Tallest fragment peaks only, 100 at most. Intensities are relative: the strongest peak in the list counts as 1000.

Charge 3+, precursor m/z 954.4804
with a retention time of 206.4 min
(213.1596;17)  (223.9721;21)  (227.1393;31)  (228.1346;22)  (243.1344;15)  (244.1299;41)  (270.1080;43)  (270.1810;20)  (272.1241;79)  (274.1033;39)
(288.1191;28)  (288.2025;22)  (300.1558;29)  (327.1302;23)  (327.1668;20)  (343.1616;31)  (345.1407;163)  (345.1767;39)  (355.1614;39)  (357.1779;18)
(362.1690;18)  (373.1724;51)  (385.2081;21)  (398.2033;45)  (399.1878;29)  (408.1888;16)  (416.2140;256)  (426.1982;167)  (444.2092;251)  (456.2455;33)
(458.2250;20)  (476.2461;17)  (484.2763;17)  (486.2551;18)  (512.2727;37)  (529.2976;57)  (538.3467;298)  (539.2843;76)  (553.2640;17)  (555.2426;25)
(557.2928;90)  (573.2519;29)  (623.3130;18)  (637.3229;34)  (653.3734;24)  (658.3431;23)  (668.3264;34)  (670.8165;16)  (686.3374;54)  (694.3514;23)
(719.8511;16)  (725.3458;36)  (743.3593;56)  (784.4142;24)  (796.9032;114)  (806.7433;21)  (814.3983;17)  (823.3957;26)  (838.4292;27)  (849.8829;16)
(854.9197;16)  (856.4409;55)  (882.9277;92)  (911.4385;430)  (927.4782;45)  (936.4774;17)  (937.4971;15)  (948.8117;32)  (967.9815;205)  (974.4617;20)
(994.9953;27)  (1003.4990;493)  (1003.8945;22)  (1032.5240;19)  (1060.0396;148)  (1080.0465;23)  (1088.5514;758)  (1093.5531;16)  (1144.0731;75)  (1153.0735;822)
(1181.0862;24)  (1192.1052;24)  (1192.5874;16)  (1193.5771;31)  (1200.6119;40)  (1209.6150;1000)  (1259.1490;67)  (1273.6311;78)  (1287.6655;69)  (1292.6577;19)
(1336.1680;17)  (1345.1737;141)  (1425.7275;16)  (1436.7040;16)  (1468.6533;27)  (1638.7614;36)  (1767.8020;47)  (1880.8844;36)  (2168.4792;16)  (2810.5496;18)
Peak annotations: 288.2025 -> y2, 538.3467 -> y4, 653.3734 -> y5, 784.4142 -> y6, 1032.5240 -> y8, 1273.6311 -> y11, 637.3229 -> y11++, 1436.7040 -> y12, 796.9032 -> y13++, 882.9277 -> y15++, 911.4385 -> y16++, 967.9815 -> y17++, 1003.4990 -> y18++, 1060.0396 -> y19++, 1088.5514 -> y20++, 1153.0735 -> y21++, 1209.6150 -> y22++, 1259.1490 -> y23++, 1287.6655 -> y24++, 1345.1737 -> y25++, 288.1191 -> b3, 345.1407 -> b4, 444.2092 -> b5, 557.2928 -> b6, 686.3374 -> b7, 743.3593 -> b8, 856.4409 -> b9, 927.4782 -> b10, 1425.7275 -> b15, 994.9953 -> y18-NH3++, 1080.0465 -> y20-NH3++, 1144.0731 -> y21-H2O++, 1200.6119 -> y22-H2O++, 1336.1680 -> y25-H2O++, 270.1080 -> b3-H2O, 327.1302 -> b4-H2O, 426.1982 -> b5-H2O, 539.2843 -> b6-H2O, 668.3264 -> b7-H2O, 725.3458 -> b8-H2O, 838.4292 -> b9-H2O, 416.2140 -> a5, 529.2976 -> a6, 658.3431 -> a7, 948.8117 -> prec-NH3+++, 213.1596 -> int(VI), 228.1346 -> int(IGG), 243.1344 -> int(IE), 270.1810 -> int(GVI), 272.1241 -> int(DGV), 274.1033 -> int(TDG), 300.1558 -> int(IEG), 343.1616 -> int(IGGD), 373.1724 -> int(TDGV), 385.2081 -> int(DGVI)
Peptide candidates:
1. ATDGVIEGIAIGGDRYPGSTFMDHILR 99%
PTMs: none
Elemental formula: C125H197N35O40S
Matched intensity: 86%
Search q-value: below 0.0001
Residues the ladder does not order: A1-T2, G13-D14, P17-S19, T20-F21, H24-I25, L26-R27

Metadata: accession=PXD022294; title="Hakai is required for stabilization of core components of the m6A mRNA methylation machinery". Sample source (organism): Drosophila melanogaster. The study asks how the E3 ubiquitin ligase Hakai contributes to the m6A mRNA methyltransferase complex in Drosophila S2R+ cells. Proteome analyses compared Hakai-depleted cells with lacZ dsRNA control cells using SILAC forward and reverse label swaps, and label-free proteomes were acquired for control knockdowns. Conditions of this sample: strain: S2R+; material: cells; genotype: control knockdown (lacZ dsRNA). Protein digestion was performed with trypsin. Mass spectrometer Q Exactive Plus, fragmentation HCD.